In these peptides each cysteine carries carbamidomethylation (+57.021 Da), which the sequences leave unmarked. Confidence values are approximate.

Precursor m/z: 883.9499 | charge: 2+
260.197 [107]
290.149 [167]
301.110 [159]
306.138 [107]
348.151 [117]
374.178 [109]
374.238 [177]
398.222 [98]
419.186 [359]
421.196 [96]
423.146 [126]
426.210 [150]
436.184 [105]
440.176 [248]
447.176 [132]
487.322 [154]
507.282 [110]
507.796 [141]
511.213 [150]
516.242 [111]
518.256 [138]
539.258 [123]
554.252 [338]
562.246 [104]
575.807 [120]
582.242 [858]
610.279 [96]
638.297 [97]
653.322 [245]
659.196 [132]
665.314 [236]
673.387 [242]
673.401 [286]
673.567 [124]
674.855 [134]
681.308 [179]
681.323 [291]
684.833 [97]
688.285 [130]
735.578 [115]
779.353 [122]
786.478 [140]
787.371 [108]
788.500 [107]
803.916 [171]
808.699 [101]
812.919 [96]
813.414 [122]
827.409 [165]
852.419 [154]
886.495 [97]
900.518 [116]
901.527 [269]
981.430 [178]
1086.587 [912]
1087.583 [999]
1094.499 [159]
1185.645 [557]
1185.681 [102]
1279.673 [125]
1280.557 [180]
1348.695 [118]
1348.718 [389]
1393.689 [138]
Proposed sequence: AAFEYVGENIWLGGIK
Confidence: 99%
Close rivals: nothing close
Mods: none; Monoisotopic mass: 1765.9039 Da; Mass error: -10.6 ppm; Intensity explained: 49%; Observed mass: 1765.885 Da; Cleavage: one end was not made by the enzyme
Peak assignments:
260.197	y2
374.238	y4
487.322	y5
673.401	y6
786.478	y7
900.518	y8
1086.587	y10
1185.645	y11
1348.718	y12
674.855	y12++
812.919	y14++
290.149	b3
419.186	b4
681.323	b6
981.430	b9
1094.499	b10
1393.689	b12
803.916	y14-H2O++
653.322	a6
348.151	internal-AFE
511.213	internal-AFEY
813.414	y14++ 13C
1087.583	y10 13C

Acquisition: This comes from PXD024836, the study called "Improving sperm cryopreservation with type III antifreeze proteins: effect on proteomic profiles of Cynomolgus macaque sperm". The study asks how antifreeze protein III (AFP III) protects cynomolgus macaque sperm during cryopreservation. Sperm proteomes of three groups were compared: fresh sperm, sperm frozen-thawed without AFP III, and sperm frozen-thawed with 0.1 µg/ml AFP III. Conditions of this sample: organism: Macaca fascicularis; material: sperm. Digestion enzyme: trypsin. MS used: timsTOF Pro.